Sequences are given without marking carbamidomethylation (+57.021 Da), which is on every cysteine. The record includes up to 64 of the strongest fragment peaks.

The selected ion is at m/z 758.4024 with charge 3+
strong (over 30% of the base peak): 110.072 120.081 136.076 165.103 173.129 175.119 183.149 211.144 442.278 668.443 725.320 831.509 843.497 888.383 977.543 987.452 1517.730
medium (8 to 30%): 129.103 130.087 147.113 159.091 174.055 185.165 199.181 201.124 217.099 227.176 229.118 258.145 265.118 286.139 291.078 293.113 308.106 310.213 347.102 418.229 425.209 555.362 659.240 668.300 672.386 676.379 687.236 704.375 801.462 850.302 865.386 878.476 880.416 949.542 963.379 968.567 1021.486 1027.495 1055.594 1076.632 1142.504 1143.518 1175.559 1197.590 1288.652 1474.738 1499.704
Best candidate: LLTALHNDVVPIVYGGADYSR
Conf.: high
Mods: none | Matched intensity: 29% | Neutral mass: 2272.185 Da
Fragment matches:
m/z 110.072: imm(H)
m/z 136.076: imm(Y)
m/z 175.119: y1
m/z 199.181: a2
m/z 227.176: b2
m/z 310.213: b3-H2O
m/z 425.209: y3
m/z 668.300: y6
m/z 725.320: y7
m/z 878.476: b8
m/z 888.383: y8
m/z 949.542: a9
m/z 977.543: b9
m/z 987.452: y9
m/z 1197.590: y11

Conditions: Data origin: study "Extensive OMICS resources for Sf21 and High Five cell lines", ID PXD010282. Organisms in this study: Spodoptera frugiperda and Trichoplusia ni. Experimental condition: strain: Sf21; material: cells; extract: tryptic peptides, high pH reversed-phase prefractionated; method: MaxQuant Andromeda peak list, HCD FTMS. Proteolysis was carried out with trypsin. Processing: isotope clusters collapsed and converted to charge 1; other peaks left as measured.